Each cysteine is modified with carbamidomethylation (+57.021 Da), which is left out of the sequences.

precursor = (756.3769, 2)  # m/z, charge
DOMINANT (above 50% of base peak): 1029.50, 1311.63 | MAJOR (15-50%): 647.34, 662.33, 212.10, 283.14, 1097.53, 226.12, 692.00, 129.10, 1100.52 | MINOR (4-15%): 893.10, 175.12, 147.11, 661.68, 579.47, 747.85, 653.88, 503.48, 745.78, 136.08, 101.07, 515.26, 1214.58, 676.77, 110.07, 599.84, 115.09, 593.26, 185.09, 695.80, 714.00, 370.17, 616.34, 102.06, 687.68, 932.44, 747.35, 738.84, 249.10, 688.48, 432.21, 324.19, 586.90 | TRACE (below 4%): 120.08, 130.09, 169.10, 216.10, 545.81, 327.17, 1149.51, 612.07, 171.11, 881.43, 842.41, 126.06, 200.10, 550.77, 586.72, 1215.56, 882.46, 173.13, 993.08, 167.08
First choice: LSPNAPSNDTGSPVR
Confidence: very high, 99%
Other contenders: none close
Calculated monoisotopic mass: 1510.7376 Da
Precursor error: +1.1 ppm
Explained intensity: 35%
Bond coverage: 7 of 14
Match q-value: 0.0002
Measured neutral mass: 1510.739 Da
Order not shown by the fragments: L1-S2, S7-D9, T10-V14
Fragment matches:
1029.50: y10
1311.63: y13
283.14: int. PNA
1100.52: y11
175.12: y1
515.26: y10++
1214.58: y12
370.17: int. SPNA
616.34: y6
932.44: y9
550.77: y11++
173.13: a2

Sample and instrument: The sample comes from Trypanosoma brucei. Sample conditions: material: cells; time: bloodstream form. enzyme=trypsin. Acquired on Q Exactive. These are deconvoluted peaks, so an ion of higher charge, the precursor included, can appear at its 1+ m/z.